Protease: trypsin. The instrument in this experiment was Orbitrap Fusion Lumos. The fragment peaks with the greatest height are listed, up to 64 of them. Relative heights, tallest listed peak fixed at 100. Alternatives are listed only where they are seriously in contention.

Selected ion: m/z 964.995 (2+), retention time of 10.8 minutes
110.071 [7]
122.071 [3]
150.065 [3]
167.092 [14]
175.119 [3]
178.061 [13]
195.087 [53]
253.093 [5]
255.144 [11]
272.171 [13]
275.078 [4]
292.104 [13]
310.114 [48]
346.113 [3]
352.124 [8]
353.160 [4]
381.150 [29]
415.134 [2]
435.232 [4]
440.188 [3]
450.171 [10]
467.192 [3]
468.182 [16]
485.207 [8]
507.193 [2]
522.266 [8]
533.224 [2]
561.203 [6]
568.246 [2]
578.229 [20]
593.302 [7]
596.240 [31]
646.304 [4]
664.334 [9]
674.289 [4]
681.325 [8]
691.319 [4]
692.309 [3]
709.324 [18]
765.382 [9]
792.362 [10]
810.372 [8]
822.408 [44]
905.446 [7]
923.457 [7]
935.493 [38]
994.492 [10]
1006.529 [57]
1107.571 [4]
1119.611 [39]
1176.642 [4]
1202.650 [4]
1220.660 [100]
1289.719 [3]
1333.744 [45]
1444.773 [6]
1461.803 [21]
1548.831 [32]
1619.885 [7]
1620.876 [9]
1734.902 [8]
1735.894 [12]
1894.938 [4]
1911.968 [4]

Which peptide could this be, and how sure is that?
GHDASQITLALGTAASYPR - 0.99

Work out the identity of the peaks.
m/z 110.071: Imm-H
m/z 167.092: a2
m/z 175.119: y1
m/z 195.087: b2
m/z 253.093: internal HD
m/z 255.144: y2-NH3
m/z 272.171: y2
m/z 292.104: b3-H2O
m/z 310.114: b3
m/z 381.150: b4
m/z 435.232: y3
m/z 440.188: a5
m/z 450.171: b5-H2O
m/z 468.182: b5
m/z 522.266: y4
m/z 568.246: a6
m/z 578.229: b6-H2O
m/z 593.302: y5
m/z 596.240: b6
m/z 664.334: y6
m/z 681.325: a7
m/z 691.319: b7-H2O
m/z 709.324: b7
m/z 765.382: y7
m/z 792.362: b8-H2O
m/z 810.372: b8
m/z 822.408: y8
m/z 905.446: b9-H2O
m/z 923.457: b9
m/z 935.493: y9
m/z 994.492: b10
m/z 1006.529: y10
m/z 1107.571: b11
m/z 1119.611: y11
m/z 1202.650: y12-H2O
m/z 1220.660: y12
m/z 1333.744: y13
m/z 1444.773: y14-NH3
m/z 1461.803: y14
m/z 1548.831: y15
m/z 1734.902: y17
m/z 1735.894: y17 13C

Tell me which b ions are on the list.
b2, b3, b4, b5, b6, b7, b8, b9, b10 and b11.

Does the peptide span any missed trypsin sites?
No.

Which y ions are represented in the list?
y1, y2, y3, y4, y5, y6, y7, y8, y9, y10, y11, y12, y13, y14, y15 and y17.